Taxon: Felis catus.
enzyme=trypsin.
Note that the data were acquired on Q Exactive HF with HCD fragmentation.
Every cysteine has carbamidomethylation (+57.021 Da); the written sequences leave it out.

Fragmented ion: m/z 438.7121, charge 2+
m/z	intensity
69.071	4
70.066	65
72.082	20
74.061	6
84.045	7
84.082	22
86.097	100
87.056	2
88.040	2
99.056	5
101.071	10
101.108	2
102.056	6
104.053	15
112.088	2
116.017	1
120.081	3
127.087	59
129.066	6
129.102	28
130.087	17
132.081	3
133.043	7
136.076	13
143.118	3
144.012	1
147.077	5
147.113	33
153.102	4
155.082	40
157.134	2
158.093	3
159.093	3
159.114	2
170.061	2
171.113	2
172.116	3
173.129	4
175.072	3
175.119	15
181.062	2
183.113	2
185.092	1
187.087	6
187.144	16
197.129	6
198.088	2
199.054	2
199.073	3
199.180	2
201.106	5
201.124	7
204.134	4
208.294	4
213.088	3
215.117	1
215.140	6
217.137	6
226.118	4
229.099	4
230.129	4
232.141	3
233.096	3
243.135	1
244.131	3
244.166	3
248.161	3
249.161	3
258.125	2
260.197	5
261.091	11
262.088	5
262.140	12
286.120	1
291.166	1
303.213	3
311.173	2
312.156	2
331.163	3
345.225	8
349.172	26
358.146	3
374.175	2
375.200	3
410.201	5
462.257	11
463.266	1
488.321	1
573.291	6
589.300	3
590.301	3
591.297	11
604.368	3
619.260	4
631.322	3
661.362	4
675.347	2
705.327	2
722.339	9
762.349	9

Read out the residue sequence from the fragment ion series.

Precursor m/z 438.7121, charge 2+, neutral mass 875.410 Da.

From a start of water plus a proton (19.018), the y ions read from the C-terminal end:
y1 147.113: +128.095 = K
y2 262.140: +115.027 = D
y3 349.172: +87.032 = S
y4 462.257: +113.085 = L/I
y5 591.297: +129.040 = E
y6 722.339: +131.042 = M
Between the last y ion and the whole peptide (MH+): 154.08 = possibly G + P

b ions read from the N-terminal end; the starting point is a proton (1.007):
b2 155.082: +154.075 = possibly G + P
b3 286.120: +131.038 = M

Putting the steps together: [154.075]MELSDK. This is not a full sequence. Leu and Ile weigh the same, so both are written L.

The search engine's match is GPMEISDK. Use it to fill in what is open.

154.075 = GP (calculated 154.074)
The peptide's calculated mass is 875.406 Da.

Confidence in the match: 0.99
Annotated peaks: 147.11 -> y1 | 262.14 -> y2 | 349.17 -> y3 | 462.26 -> y4 | 591.30 -> y5 | 722.34 -> y6 | 410.20 -> y7++ | 155.08 -> b2 | 286.12 -> b3 | 129.10 -> y1-H2O | 130.09 -> y1-NH3 | 244.13 -> y2-H2O | 331.16 -> y3-H2O | 573.29 -> y5-H2O | 127.09 -> a2 | 258.13 -> a3 | 173.13 -> internal IS-CO | 183.11 -> internal IS-H2O | 201.11 -> internal PM-CO | 201.12 -> internal IS | 215.14 -> internal EI-CO | 229.10 -> internal PM | 233.10 -> internal ME-CO | 243.14 -> internal EI | 261.09 -> internal ME | 358.15 -> internal PME | 374.18 -> internal MEI | 70.07 -> immonium P | 84.05 -> immonium E-H2O | 84.08 -> immonium K-NH3 | 86.10 -> immonium L/I | 88.04 -> immonium D | 101.11 -> immonium K | 102.06 -> immonium E | 104.05 -> immonium M